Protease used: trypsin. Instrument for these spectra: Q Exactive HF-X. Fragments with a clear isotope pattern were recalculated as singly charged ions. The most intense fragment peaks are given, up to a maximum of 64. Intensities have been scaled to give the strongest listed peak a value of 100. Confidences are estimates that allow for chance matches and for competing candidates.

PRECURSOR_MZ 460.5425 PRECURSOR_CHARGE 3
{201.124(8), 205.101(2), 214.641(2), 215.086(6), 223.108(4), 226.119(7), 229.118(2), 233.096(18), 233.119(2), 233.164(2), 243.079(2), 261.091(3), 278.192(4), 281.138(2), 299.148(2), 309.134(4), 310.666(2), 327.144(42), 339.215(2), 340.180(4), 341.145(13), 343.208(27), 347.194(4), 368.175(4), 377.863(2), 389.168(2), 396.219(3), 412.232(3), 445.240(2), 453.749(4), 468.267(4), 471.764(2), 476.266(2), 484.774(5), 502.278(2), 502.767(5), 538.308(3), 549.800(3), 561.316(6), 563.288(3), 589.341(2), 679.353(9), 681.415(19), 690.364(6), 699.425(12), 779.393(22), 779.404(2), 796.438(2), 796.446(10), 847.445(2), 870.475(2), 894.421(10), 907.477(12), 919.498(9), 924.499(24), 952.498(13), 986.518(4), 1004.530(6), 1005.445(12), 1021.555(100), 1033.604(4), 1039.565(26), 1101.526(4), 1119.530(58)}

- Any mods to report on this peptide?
  Yes. Present: phosphorylation on S8.

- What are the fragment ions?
  343.208 = y_3, 779.393 = y_6, 894.421 = y_7, 1119.530 = y_9, 261.091 = b_2, 412.232 = y_4-H3PO4, 681.415 = y_6-H3PO4, 796.446 = y_7-H3PO4, 924.499 = y_8-H3PO4, 1005.445 = y_8-NH3, 1021.555 = y_9-H3PO4, 1101.526 = y_9-H2O, 243.079 = b_2-H2O, 233.096 = a_2, 201.124 = internal DL-CO, 226.119 = internal PQ, 229.118 = internal DL, 341.145 = internal PQD

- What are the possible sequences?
  1. EMPQDLRS[Phospho]PAR	very strong